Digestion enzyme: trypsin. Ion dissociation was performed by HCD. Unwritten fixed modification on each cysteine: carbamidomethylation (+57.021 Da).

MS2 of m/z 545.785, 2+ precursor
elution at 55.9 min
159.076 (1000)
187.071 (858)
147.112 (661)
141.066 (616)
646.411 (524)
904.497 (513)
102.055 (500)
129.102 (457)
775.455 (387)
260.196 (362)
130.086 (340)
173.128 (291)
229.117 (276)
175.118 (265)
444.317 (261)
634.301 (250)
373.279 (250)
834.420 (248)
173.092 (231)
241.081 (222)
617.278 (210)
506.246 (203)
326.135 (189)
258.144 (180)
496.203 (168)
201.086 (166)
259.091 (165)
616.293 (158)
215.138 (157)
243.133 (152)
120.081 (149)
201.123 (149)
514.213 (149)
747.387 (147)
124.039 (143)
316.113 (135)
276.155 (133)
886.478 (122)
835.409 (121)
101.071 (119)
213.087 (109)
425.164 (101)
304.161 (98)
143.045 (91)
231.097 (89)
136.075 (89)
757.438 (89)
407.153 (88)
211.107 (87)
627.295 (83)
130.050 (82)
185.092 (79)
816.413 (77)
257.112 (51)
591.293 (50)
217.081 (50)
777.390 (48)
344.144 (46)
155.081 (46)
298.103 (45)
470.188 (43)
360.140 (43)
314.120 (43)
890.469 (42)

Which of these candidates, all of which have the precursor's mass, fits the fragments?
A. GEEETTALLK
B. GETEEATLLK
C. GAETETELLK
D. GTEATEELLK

A
The counts of b and y ions that match are 9 for A, 5 for B, 3 for C and 4 for D.

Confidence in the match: 99%
Fragment ions: 102.055: imm. E; 129.102: y1-H2O; 130.086: y1-NH3; 147.112: y1; 155.081: TA-H2O internal; 159.076: a2; 173.092: TA internal; 187.071: b2; 213.087: ET-H2O internal; 231.097: ET internal; 241.081: EE-H2O internal; 259.091: EE internal; 260.196: y2; 298.103: b3-H2O; 316.113: b3; 360.140: EET internal; 373.279: y3; 444.317: y4; 646.411: y6; 757.438: y7-H2O; 775.455: y7; 886.478: y8-H2O; 904.497: y8